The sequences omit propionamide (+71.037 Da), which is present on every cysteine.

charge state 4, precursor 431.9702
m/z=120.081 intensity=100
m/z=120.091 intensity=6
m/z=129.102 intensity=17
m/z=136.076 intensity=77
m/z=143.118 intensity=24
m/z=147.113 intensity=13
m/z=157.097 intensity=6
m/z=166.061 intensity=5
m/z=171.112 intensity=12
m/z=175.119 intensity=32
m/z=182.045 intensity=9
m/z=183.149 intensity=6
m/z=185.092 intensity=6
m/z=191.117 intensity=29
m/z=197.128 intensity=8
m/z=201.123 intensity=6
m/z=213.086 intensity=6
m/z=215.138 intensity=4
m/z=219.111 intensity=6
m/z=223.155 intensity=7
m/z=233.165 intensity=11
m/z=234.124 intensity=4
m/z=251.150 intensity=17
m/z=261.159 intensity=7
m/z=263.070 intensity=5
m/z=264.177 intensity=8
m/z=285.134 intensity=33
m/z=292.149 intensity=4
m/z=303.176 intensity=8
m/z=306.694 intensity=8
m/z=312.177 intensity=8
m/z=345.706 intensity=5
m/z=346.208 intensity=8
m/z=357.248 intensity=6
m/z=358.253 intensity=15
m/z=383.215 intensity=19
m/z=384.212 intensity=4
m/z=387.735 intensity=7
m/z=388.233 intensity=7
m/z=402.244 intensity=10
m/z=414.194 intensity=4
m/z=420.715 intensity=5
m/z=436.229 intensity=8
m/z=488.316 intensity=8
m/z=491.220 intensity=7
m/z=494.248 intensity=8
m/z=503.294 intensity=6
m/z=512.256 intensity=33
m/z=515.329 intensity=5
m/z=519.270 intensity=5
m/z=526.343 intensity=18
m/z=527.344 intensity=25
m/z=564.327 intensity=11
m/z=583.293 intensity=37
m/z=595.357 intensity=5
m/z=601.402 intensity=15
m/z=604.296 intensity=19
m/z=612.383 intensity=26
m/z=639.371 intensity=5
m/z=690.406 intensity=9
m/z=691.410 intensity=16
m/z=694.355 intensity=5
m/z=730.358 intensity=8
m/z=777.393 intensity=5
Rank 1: AFLHLGQNNFAEAHR
Confidence: firm, 99%
Alternative assignments: none
Mods: none
Mass error: -1.5 ppm
Matched intensity: 37%
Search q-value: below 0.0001
Protein match: Trafficking protein particle complex subunit 12 (TRAPPC12, A6QLC8)
Position in protein: 681-695
Organism: Bos taurus
Observed mass: 1723.852 Da
Residues the ladder does not order: A1-F2, L3-G6
Peak labels: F immonium at 120.081 | y1 at 175.119 | a2 at 191.117 | b2 at 219.111 | y5^2+ at 292.149 | y2 at 312.177 | y3 at 383.215 | b7^2+ at 384.212 | y7-17^2+ at 414.194 | int(HLGQ) at 436.229 | y4-18 at 494.248 | y4 at 512.256 | b5-18 at 564.327 | y5 at 583.293 | b6 at 639.371 | y6 at 730.358

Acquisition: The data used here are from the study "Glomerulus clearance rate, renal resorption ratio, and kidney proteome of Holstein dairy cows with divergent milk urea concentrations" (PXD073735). The biological material was derived from Bos taurus. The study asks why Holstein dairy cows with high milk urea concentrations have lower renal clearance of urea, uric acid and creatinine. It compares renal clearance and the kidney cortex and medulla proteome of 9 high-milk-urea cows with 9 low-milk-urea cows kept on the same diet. The sample: strain: German Holstein; material: kidney cortex and medulla; medium: total mixed ration, 15% crude protein. Proteins were subjected to digestion with trypsin. Acquisition instrument: Q Exactive HF.